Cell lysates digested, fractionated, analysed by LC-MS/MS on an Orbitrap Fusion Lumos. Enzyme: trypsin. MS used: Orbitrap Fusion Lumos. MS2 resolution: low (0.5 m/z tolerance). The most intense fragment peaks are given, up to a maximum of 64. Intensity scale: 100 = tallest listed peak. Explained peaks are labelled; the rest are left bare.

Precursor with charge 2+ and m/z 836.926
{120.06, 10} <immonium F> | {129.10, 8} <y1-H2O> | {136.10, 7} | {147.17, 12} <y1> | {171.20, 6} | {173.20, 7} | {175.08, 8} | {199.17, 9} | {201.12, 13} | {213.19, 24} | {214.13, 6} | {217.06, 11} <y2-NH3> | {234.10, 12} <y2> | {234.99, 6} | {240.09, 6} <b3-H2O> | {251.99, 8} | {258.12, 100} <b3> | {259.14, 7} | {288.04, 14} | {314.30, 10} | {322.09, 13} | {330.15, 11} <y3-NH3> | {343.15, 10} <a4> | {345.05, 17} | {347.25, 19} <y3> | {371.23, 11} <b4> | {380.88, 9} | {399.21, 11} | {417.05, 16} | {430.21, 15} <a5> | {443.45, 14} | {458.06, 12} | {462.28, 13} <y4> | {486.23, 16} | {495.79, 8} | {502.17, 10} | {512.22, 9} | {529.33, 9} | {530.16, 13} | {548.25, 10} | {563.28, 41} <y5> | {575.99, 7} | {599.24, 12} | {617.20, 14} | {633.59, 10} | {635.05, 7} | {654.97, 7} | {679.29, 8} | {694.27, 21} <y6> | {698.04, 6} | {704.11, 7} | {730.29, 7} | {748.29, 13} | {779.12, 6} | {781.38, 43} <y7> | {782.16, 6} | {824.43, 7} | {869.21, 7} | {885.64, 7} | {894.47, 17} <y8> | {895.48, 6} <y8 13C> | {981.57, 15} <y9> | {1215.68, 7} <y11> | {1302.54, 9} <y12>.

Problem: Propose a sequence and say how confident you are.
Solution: SGLLSSFSLSMTDLSK (firm)

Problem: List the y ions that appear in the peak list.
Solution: y1, y2, y3, y4, y5, y6, y7, y8, y9, y11 and y12.

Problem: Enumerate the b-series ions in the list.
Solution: b3 and b4.

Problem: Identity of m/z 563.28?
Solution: The signal at m/z 563.28 is annotated y5: the last 5 residues (TDLSK), charge 1+.

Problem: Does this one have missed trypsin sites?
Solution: Zero missed sites.